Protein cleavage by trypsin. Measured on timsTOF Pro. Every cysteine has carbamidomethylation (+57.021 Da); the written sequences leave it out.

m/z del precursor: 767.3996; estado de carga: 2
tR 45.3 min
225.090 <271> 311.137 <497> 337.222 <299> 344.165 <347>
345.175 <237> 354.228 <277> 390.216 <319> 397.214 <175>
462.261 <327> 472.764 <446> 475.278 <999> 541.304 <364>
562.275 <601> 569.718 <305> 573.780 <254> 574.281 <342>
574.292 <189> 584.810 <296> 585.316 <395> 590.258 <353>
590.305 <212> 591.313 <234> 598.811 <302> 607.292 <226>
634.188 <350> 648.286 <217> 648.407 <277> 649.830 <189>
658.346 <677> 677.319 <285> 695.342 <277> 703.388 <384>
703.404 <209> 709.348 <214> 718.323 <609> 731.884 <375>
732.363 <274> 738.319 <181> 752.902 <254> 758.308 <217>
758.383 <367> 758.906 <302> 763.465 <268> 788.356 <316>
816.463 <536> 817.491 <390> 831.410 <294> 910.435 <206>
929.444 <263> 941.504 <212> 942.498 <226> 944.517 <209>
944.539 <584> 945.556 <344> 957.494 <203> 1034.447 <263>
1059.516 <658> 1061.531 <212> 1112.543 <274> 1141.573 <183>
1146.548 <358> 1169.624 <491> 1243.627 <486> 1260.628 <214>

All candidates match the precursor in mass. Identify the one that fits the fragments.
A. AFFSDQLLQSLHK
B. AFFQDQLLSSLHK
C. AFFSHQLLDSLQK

(C)

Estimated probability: 0.99
Peak assignments: 472.76 = y8++, 475.28 = y4, 541.30 = y9++, 562.28 = a5, 573.78 = b10++, 574.28 = b10++ isotope, 584.81 = y10++, 585.32 = y10++ isotope, 590.26 = b5, 590.31 = y5, 649.83 = y11-NH3++, 658.35 = y11++, 703.40 = y6, 718.32 = b6, 731.88 = y12++, 758.38 = precursor-H2O++, 758.91 = precursor-NH3++, 816.46 = y7, 831.41 = b7, 944.52 = b8, 944.54 = y8, 1059.52 = b9, 1146.55 = b10